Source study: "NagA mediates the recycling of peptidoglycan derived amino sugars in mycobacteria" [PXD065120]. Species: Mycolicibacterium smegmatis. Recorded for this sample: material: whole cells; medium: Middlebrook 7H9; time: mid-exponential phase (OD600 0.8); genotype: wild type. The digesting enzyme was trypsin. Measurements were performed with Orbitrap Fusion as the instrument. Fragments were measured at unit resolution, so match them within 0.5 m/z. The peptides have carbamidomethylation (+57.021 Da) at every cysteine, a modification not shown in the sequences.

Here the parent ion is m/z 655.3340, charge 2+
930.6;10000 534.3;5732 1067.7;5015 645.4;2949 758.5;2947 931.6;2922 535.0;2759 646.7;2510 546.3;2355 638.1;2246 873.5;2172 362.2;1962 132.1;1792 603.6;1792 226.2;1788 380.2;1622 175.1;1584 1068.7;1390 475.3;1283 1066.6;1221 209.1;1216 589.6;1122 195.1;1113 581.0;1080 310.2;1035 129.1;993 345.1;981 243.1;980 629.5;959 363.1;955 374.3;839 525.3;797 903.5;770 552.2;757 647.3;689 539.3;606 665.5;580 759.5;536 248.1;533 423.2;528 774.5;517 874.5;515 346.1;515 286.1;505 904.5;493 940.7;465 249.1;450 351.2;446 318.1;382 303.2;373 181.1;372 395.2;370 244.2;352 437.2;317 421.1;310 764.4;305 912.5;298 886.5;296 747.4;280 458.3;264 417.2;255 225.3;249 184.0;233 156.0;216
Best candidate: NQHGDIVATAQR, very strong
Mods: none
Molecular formula: C53H88N20O19
Precursor mass error: -0.0 ppm
Explained intensity: 62%
Cleavages seen: 10 of 11
Peak assignments: y1 175.1 | b2-NH3 226.2 | b2 243.1 | y2-NH3 286.1 | y2 303.2 | b3-H2O 362.2 | y3 374.3 | b3 380.2 | b4 437.2 | y4-NH3 458.3 | y4 475.3 | y10++ or b5-H2O 534.3 | y5 546.3 | b5 552.2 | y6 645.4 | b6-H2O 647.3 | b7-NH3 747.4 | y7 758.5 | y7 M+1 759.5 | b7 764.4 | y8 873.5 | y8 M+1 874.5 | y9-H2O 912.5 | y9 930.6 | y9 M+1 931.6 | y10 1067.7 | y10 M+1 1068.7